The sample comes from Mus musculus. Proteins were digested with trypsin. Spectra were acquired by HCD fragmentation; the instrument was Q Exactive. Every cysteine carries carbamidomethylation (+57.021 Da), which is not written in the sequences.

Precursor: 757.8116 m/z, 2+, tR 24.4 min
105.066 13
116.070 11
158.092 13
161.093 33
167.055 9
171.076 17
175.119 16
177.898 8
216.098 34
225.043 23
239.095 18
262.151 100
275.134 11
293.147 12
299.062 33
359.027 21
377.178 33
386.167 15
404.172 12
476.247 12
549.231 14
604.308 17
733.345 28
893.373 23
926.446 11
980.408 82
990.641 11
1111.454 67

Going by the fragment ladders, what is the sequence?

The precursor appears at m/z 757.8116 with charge 2+; its neutral mass is 1513.609 Da.

y series, C-terminal end first, starting from the mass of water plus a proton (19.018):
y1 175.119: +156.101 = R
y2 262.151: +87.032 = S
y3 377.178: +115.027 = D
y4 476.247: +99.069 = V
y5 604.308: +128.061 = Q
y6 733.345: +129.037 = E
y7 893.373: +160.028 = C(+57.02)
y8 980.408: +87.035 = S
y9 1111.454: +131.046 = M
MH+ - last y ion: 403.16 = an unresolved gap

That gives <403.16>MSCEQVDSR; these steps do not settle the rest.

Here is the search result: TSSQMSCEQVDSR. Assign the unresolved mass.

Gap 403.16 -> TSSQ (403.170)
Total: 1513.614 Da calculated, 1513.609 Da from the precursor.

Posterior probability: 0.99
Peak assignments: y1 at 175.119, y2 at 262.151, y3 at 377.178, y4 at 476.247, y5 at 604.308, y6 at 733.345, y7 at 893.373, y8 at 980.408, y9 at 1111.454, b4 at 404.172, y1-NH3 at 158.092, b2-H2O at 171.076, b4-H2O at 386.167, a2 at 161.093, int(SQ) at 216.098